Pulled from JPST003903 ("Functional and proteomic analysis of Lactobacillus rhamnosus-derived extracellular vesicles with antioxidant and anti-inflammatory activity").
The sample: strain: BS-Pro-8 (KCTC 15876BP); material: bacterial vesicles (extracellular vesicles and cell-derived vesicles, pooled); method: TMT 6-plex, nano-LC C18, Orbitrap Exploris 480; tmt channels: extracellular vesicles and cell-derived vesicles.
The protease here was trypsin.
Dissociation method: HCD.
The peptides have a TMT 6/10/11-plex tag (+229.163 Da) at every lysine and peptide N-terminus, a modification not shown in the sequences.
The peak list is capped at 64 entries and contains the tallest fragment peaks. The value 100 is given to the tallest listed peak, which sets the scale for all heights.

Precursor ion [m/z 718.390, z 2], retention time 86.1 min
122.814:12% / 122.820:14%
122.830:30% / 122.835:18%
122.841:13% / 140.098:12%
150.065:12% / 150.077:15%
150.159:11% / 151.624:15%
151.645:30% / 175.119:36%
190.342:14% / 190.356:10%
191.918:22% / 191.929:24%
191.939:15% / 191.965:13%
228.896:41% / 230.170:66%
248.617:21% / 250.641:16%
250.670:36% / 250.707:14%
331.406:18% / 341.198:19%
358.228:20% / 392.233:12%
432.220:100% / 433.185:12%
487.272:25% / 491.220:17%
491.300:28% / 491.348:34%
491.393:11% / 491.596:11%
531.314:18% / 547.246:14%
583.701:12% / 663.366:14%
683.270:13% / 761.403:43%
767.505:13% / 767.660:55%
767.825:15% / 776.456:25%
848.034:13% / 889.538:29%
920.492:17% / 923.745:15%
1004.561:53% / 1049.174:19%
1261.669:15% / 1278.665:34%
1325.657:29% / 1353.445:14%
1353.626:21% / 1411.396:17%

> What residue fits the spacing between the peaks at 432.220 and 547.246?
The spacing of 115.026 matches asparagine (N) with deamidation, whose residue mass is 115.027.

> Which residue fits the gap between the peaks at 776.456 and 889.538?
Peak-to-peak difference 113.082; matches leucine or isoleucine (L/I), residue mass 113.084.

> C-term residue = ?
Arginine, symbol R.

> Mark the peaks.
y1 = 175.119, y4 = 432.220, y5 = 547.246, y8 = 920.492, b1 = 358.228, b4 = 663.366, b5 = 776.456, b6 = 889.538, b7 = 1004.561, b10 = 1261.669, whole tag = 230.170

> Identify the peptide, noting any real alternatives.
- QGTFIIN(+0.98)GAER (99%)

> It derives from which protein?
DNA-directed RNA polymerase subunit beta (rpoB, A0AAQ2MYH5), residues 122 to 132.

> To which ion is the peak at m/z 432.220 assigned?
The peak at m/z 432.220 is assigned to y4, which represents the last 4 residues (GAER), charge 1+.

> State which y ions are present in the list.
y1, y4, y5 and y8.